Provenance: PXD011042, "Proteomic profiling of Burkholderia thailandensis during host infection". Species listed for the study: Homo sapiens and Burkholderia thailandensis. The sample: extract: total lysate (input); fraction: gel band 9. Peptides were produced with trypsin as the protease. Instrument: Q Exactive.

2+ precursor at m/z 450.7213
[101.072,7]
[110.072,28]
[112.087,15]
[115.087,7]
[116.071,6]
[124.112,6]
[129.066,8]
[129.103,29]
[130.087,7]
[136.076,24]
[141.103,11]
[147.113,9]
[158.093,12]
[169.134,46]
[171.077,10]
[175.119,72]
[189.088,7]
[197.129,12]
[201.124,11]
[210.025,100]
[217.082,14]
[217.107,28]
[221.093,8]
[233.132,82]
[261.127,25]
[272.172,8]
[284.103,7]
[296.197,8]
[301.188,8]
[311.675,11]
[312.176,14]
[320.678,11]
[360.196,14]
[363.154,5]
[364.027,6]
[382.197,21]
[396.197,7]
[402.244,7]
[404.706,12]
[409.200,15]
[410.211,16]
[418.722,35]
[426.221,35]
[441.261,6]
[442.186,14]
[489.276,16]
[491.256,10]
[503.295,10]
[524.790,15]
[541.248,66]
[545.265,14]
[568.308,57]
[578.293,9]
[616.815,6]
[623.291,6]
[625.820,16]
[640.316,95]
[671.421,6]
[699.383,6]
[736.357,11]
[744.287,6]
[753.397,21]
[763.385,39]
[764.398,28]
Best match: M(ox)LVDNHR
Confidence in the match: secure, 99%
Other contenders: -
Monoisotopic mass: 899.4283 Da
Precursor mass error: -0.3 ppm
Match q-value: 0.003
Precursor neutral mass: 899.428 Da
Residues the ladder does not order: none
Peak identities:
| m/z | ion |
|---|---|
| 175.119 | y1+ |
| 312.176 | y2+ |
| 426.221 | y3+ |
| 541.248 | y4+ |
| 640.316 | y5+ |
| 753.397 | y6+ |
| 261.127 | b2+ |
| 360.196 | b3+ |
| 158.093 | y1-NH3+ |
| 623.291 | y5-NH3+ |
| 197.129 | b2-CH4SO+ |
| 296.197 | b3-CH4SO+ |
| 233.132 | a2+ |
| 418.722 | parent-CH4SO++ |
| 110.072 | imm(H) |
| 112.087 | imm(R-NH3) |